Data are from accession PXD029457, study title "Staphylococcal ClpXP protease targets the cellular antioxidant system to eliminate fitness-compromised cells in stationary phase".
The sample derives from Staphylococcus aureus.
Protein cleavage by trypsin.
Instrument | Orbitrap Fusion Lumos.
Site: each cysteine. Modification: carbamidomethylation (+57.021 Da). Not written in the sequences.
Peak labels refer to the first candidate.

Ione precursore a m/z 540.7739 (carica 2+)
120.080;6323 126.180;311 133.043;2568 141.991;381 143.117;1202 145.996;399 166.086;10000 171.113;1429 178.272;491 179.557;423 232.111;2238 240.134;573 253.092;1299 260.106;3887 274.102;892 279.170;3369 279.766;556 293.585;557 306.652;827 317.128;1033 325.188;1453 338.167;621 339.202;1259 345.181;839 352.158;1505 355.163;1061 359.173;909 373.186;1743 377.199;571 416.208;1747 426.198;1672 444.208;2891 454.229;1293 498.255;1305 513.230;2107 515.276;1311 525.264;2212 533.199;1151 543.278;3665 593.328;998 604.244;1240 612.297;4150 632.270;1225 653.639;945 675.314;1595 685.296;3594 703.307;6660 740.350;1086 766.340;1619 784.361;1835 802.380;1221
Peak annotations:
imm(F)	120.08
imm(C(cam))	133.04
a2	143.12
y1	166.09
b2	171.11
int(VC-CO)	232.11
b3-H2O	240.13
int(VC)	260.11
int(SEG)	274.10
y2	279.17
int(GVC)	317.13
int(VCV)	359.17
b5-H2O	426.20
b5	444.21
b6-H2O	525.26
b6	543.28
a7	675.31
b7-H2O	685.30
b7	703.31
b8-H2O	784.36
b8	802.38
Plausible peptides:
1. VASEGVCVIF 0.99
Modifications: only the fixed ones; Formula: C48H77N11O15S; Theoretical neutral mass: 1079.5321 Da; Precursor mass error: +1.0 ppm; Explained intensity: 63%; Bond coverage: 6 of 9; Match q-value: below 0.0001